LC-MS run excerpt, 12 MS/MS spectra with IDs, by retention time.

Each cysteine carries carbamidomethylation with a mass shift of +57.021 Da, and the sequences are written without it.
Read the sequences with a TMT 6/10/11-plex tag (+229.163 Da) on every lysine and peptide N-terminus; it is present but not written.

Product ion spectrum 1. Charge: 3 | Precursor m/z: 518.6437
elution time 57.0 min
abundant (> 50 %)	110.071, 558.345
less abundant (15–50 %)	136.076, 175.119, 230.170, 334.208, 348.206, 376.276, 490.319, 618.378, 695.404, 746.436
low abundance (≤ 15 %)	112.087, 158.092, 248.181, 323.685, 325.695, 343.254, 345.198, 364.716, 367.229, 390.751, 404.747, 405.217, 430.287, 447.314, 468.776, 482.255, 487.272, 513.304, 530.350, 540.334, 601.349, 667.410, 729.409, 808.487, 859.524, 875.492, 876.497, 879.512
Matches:
- LSQHLQQNK - 0.99
PTMs: only the fixed ones | Bond coverage: 8 of 8
Ions assigned: {"110.071": "imm H", "558.345": "b3", "230.170": "whole tag", "348.206": "b4++", "490.319": "y2", "695.404": "b4", "618.378": "y3", "746.436": "y4", "376.276": "y1", "729.409": "y4-NH3", "530.350": "a3", "430.287": "b2", "601.349": "y3-NH3", "343.254": "b1", "667.410": "a4", "859.524": "y5", "540.334": "b3-H2O", "404.747": "b5++", "468.776": "b6++", "808.487": "b5"}

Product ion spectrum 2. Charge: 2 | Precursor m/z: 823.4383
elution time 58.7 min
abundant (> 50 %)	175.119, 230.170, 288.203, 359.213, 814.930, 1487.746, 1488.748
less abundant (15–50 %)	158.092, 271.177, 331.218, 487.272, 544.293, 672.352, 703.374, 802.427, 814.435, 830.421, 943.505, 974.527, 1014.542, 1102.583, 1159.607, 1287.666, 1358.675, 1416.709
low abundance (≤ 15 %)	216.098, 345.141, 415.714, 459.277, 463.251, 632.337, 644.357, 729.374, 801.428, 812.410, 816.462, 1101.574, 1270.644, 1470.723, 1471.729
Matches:
- EQGQGTIASQELR - 0.99
PTMs: only the fixed ones | Bond coverage: 11 of 12
Ions assigned: {"175.119": "y1", "230.170": "whole tag", "359.213": "b1", "288.203": "y2", "814.930": "precursor-NH3++", "830.421": "b6", "331.218": "a1", "1159.607": "y11", "487.272": "b2", "1287.666": "y12", "814.435": "precursor-H2O++", "943.505": "b7", "1014.542": "b8", "974.527": "y9", "672.352": "b4", "1358.675": "b11", "802.427": "a6", "703.374": "y6", "544.293": "b3", "158.092": "y1-NH3", "271.177": "y2-NH3", "1102.583": "y10", "729.374": "b5", "459.277": "a2", "644.357": "a4", "632.337": "y5", "1101.574": "b9", "816.462": "y7", "216.098": "SQ internal", "345.141": "SQE internal", "812.410": "b6-H2O", "1270.644": "y12-NH3"}

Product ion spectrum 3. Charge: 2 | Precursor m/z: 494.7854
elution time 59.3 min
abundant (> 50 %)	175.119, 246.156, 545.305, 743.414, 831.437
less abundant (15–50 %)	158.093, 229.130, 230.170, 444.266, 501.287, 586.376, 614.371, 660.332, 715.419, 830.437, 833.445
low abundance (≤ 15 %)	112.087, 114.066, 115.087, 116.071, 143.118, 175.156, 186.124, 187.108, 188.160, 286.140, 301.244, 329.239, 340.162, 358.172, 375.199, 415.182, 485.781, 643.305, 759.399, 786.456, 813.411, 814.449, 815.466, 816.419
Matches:
- VDGLEAR - 0.99
PTMs: only the fixed ones | Bond coverage: 6 of 6
Ions assigned: {"246.156": "y2", "175.119": "y1", "743.414": "b5", "545.305": "y5", "614.371": "b4", "230.170": "whole tag", "501.287": "b3", "444.266": "b2", "158.093": "y1-NH3", "586.376": "a4", "660.332": "y6", "229.130": "y2-NH3", "715.419": "a5", "329.239": "b1", "301.244": "a1", "112.087": "imm R-NH3", "814.449": "b6", "485.781": "precursor-H2O++", "358.172": "y3-NH3", "286.140": "DGL internal", "415.182": "DGLE internal", "375.199": "y3", "643.305": "y6-NH3", "786.456": "a6", "815.466": "b6 isotope"}

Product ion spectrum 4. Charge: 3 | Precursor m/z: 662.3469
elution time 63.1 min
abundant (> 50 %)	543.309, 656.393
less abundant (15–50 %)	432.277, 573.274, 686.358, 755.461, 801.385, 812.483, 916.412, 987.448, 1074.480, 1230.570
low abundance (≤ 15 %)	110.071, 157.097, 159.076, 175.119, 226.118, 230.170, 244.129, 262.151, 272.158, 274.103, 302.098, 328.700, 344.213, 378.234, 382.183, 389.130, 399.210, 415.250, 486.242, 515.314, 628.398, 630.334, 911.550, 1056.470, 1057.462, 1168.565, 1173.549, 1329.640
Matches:
- NAQIVGVSADDLSSHSR - 0.99
PTMs: only the fixed ones | Bond coverage: 16 of 16
Ions assigned: {"543.309": "b3", "656.393": "b4", "812.483": "b6", "1074.480": "y10", "916.412": "y8", "573.274": "y5", "1230.570": "y12", "686.358": "y6", "987.448": "y9", "801.385": "y7", "755.461": "b5", "415.250": "b2", "628.398": "a4", "175.119": "y1", "486.242": "y4", "515.314": "a3", "159.076": "SA internal", "344.213": "b1", "262.151": "y2", "157.097": "VG internal", "399.210": "y3", "1329.640": "y13", "110.071": "imm H", "389.130": "SADD internal", "230.170": "whole tag", "1057.462": "y10-NH3", "911.550": "b7", "1173.549": "y11", "244.129": "GVS internal", "382.183": "y3-NH3", "274.103": "SAD internal", "1056.470": "y10-H2O", "226.118": "GVS-H2O internal", "302.098": "ADD internal"}

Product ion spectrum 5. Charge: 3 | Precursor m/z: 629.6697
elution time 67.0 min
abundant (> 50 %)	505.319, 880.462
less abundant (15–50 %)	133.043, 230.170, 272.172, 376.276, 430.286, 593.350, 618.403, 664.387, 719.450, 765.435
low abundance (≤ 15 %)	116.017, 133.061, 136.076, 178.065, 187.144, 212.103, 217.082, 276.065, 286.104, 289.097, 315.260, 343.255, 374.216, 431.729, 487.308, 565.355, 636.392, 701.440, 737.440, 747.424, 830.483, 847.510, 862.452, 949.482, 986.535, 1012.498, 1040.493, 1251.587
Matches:
- LSYATDCQTIEK - 0.99
PTMs: only the fixed ones | Bond coverage: 11 of 11
Ions assigned: {"505.319": "y2", "880.462": "b6", "664.387": "b4", "618.403": "y3", "376.276": "y1", "593.350": "b3", "719.450": "y4", "133.043": "imm C(cam)", "230.170": "whole tag", "765.435": "b5", "430.286": "b2", "343.255": "b1", "1040.493": "b7", "487.308": "y2-H2O", "289.097": "CQ internal", "830.483": "y5-NH3", "276.065": "DC internal", "747.424": "b5-H2O", "217.082": "TD internal", "136.076": "imm Y", "636.392": "a4", "1012.498": "a7", "847.510": "y5", "565.355": "a3", "315.260": "a1", "701.440": "y4-H2O", "1251.587": "b9-H2O", "737.440": "a5", "862.452": "b6-H2O"}

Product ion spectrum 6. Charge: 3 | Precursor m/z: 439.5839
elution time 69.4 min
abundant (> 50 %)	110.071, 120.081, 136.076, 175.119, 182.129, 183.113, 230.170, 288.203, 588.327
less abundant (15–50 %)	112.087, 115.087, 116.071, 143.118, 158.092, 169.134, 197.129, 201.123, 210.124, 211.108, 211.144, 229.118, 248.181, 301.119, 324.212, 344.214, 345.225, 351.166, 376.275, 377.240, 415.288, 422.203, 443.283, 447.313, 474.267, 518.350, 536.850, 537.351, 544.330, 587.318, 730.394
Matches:
- GGVTADLEGLR - 0.99
PTMs: only the fixed ones | Bond coverage: 8 of 10
Ions assigned: {"288.203": "y2", "175.119": "y1", "230.170": "whole tag", "345.225": "y3", "730.394": "b6", "474.267": "y4", "544.330": "b4", "443.283": "b3", "158.092": "y1-NH3", "415.288": "a3", "344.214": "b2", "112.087": "imm R-NH3"}

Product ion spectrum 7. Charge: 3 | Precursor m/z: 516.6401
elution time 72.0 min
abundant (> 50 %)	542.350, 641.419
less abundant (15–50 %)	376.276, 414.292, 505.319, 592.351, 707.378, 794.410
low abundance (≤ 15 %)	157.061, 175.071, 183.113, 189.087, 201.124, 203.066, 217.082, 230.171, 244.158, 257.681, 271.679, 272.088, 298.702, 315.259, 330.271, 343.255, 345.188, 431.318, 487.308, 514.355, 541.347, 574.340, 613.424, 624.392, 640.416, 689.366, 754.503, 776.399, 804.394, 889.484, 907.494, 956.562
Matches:
- IAQVLSDSEK - 0.99
PTMs: only the fixed ones | Bond coverage: 9 of 9
Ions assigned: {"542.350": "b3", "641.419": "b4", "794.410": "y5", "376.276": "y1", "592.351": "y3", "414.292": "b2", "707.378": "y4", "505.319": "y2", "230.171": "whole tag", "613.424": "a4", "343.255": "b1", "776.399": "y5-H2O", "514.355": "a3", "754.503": "b5", "203.066": "SD internal", "907.494": "y6", "175.071": "SD-CO internal", "315.259": "a1", "574.340": "y3-H2O", "689.366": "y4-H2O", "889.484": "y6-H2O", "201.124": "LS internal", "487.308": "y2-H2O", "189.087": "SE-CO internal", "624.392": "b4-NH3", "183.113": "LS-H2O internal", "345.188": "y4-H2O++", "244.158": "y2-H2O++", "217.082": "SE internal", "956.562": "b7"}

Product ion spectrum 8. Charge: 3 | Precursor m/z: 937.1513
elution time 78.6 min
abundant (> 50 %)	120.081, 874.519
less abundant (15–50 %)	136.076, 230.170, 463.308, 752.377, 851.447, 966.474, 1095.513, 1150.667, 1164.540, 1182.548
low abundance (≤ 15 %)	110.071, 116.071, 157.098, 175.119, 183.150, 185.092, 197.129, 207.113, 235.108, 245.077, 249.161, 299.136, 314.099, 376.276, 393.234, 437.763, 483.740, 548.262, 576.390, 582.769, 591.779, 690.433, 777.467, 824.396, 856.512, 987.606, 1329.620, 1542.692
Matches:
- YSNGTVDESFSGSVYLPSNLSK - 0.99
PTMs: only the fixed ones | Bond coverage: 15 of 21
Ions assigned: {"874.519": "y6", "120.081": "imm F", "136.076": "imm Y", "851.447": "b6", "230.170": "whole tag", "1182.548": "b9", "463.308": "y2", "966.474": "b7", "752.377": "b5", "1095.513": "b8", "1150.667": "y8", "1164.540": "b9-H2O", "376.276": "y1", "777.467": "y5", "987.606": "y7", "185.092": "PS internal", "299.136": "PSN internal", "437.763": "y6++", "576.390": "y3", "235.108": "SF internal", "245.077": "DE internal", "690.433": "y4", "1329.620": "b10", "1542.692": "b13-H2O", "157.098": "PS-CO internal", "393.234": "b1", "207.113": "SF-CO internal", "856.512": "y6-H2O"}

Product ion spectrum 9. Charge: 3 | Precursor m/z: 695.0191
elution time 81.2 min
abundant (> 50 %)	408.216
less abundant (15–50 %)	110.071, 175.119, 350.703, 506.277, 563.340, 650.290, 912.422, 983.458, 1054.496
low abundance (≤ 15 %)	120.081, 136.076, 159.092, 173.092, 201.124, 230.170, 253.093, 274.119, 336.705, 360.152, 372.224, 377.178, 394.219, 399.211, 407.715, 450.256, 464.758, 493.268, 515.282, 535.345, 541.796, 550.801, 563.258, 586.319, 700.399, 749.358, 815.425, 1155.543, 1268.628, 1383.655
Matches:
- YGLHDLTAAYVSWSDR - 0.99
PTMs: only the fixed ones | Bond coverage: 13 of 15
Ions assigned: {"408.216": "b5++", "110.071": "imm H", "563.340": "b3", "506.277": "b7-H2O++", "350.703": "b4++", "650.290": "y5", "983.458": "y8", "175.119": "y1", "912.422": "y7", "1054.496": "y9", "464.758": "b6++", "749.358": "y6", "1155.543": "y10", "535.345": "a3", "450.256": "b2", "136.076": "imm Y", "515.282": "b7++", "815.425": "b5", "541.796": "b8-H2O++", "550.801": "b8++", "253.093": "HD internal", "159.092": "imm W", "360.152": "y3-NH3", "230.170": "whole tag", "563.258": "y4", "586.319": "b9++", "700.399": "b4", "1268.628": "y11", "1383.655": "y12", "377.178": "y3", "274.119": "SW internal", "399.211": "b5-H2O++", "173.092": "TA internal"}

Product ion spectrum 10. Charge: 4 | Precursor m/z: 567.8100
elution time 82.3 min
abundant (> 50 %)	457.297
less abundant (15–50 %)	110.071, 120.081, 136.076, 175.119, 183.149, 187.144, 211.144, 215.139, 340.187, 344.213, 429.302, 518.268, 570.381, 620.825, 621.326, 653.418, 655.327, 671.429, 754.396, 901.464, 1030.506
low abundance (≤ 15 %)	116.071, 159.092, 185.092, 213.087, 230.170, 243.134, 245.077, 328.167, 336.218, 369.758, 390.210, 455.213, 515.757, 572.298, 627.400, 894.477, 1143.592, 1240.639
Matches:
- NIITIEDPIEFVHQSQR - 0.99
PTMs: only the fixed ones | Bond coverage: 13 of 16
Ions assigned: {"457.297": "b2", "187.144": "IT-CO internal", "344.213": "b1", "671.429": "b4", "570.381": "b3", "655.327": "y5", "1030.506": "y8", "183.149": "PI-CO internal", "901.464": "y7", "754.396": "y6", "120.081": "imm F", "653.418": "b4-H2O", "518.268": "y4", "215.139": "IT internal", "429.302": "a2", "340.187": "PIE internal", "110.071": "imm H", "621.326": "y10++ isotope", "175.119": "y1", "211.144": "PI internal", "620.825": "y10++", "230.170": "whole tag", "390.210": "y3", "213.087": "DP internal", "328.167": "y5++", "1143.592": "y9", "515.757": "y8++", "243.134": "IE internal", "1240.639": "y10", "185.092": "DP-CO internal", "572.298": "y9++", "455.213": "IEDP internal", "245.077": "ED internal"}

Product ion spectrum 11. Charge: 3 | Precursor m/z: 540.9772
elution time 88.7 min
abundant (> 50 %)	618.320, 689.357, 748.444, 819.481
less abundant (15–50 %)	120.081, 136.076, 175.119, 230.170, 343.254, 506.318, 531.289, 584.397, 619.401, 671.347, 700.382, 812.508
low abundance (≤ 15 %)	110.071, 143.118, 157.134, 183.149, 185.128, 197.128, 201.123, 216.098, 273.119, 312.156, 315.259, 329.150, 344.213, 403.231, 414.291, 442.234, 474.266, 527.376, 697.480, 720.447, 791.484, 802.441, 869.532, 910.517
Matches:
- LYLEAIASGALDR - 0.99
PTMs: only the fixed ones | Bond coverage: 11 of 12
Ions assigned: {"748.444": "b4", "689.357": "y7", "819.481": "b5", "618.320": "y6", "506.318": "b2", "175.119": "y1", "619.401": "b3", "531.289": "y5", "230.170": "whole tag", "343.254": "b1", "671.347": "y7-H2O", "136.076": "imm Y", "273.119": "y2-NH3", "157.134": "AI-CO internal", "216.098": "ASG internal", "802.441": "y8", "403.231": "y3", "720.447": "a4", "791.484": "a5", "315.259": "a1", "185.128": "AI internal", "474.266": "y4"}

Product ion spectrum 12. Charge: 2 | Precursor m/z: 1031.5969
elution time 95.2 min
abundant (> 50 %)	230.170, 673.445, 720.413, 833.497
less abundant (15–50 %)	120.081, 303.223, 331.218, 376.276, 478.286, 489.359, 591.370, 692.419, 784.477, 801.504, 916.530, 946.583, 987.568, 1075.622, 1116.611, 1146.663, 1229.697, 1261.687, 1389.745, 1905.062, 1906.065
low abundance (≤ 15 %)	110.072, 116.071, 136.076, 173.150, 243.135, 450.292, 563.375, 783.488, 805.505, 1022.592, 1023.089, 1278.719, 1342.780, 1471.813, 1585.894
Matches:
- TFLELLEADQPSLK - 0.99
PTMs: only the fixed ones | Bond coverage: 12 of 13
Ions assigned: {"673.445": "y4", "720.413": "b4", "230.170": "whole tag", "833.497": "b5", "376.276": "y1", "1261.687": "b9", "331.218": "b1", "801.504": "y5", "591.370": "b3", "478.286": "b2", "946.583": "b6", "1075.622": "b7", "1116.611": "y8", "784.477": "y5-NH3", "987.568": "y7", "1389.745": "b10", "1229.697": "y9", "489.359": "y2", "916.530": "y6", "692.419": "a4", "303.223": "a1", "1146.663": "b8", "120.081": "imm F", "1342.780": "y10", "563.375": "a3", "1023.089": "precursor-NH3++", "450.292": "a2", "805.505": "a5", "1471.813": "y11", "243.135": "LE internal", "1022.592": "precursor-H2O++", "783.488": "y5-H2O"}

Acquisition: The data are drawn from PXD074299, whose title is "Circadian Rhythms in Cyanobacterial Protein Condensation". The sample originates from Synechococcus elongatus PCC 7942 = FACHB-805. Proteins were cut into peptides with trypsin. The peptide ions were fragmented by HCD; the mass spectrometer was Orbitrap Fusion Lumos.